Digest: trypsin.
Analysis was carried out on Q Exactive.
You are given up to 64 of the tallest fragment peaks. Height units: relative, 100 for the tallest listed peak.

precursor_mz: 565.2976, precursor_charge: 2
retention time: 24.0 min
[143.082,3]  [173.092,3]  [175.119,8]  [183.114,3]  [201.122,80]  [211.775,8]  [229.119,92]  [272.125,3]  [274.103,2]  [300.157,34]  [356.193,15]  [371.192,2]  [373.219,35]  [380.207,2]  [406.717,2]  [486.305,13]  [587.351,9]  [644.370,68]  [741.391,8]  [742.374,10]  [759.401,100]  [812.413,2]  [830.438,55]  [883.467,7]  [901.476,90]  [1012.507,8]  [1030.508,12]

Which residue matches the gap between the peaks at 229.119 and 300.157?
The difference is 71.038, which corresponds to alanine (A), residue mass 71.037.

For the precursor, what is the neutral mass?
Applying (m/z − 1.00728) × 2 yields 1128.581 Da.

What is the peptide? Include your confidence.
VEAAN[Deamidated]GTLPTR
Confidence in the match: high, 99%

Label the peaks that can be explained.
143.082	internal-AA
175.119	y1
201.122	a2
229.119	b2
272.125	internal-EAA
274.103	internal-N[Deamidated]GT
300.157	b3
356.193	y3-NH3
371.192	b4
373.219	y3
380.207	y7 2+
406.717	y8-H2O 2+
486.305	y4
587.351	y5
644.370	y6
741.391	y7-H2O
742.374	y7-NH3
759.401	y7
830.438	y8
883.467	y9-H2O
901.476	y9
1012.507	y10-H2O
1030.508	y10

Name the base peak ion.
Ion y7 is the peak at m/z 759.401: the last 7 residues (NGTLPTR), charge 1+.

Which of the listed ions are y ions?
y1, y3, y4, y5, y6, y7, y8, y9 and y10.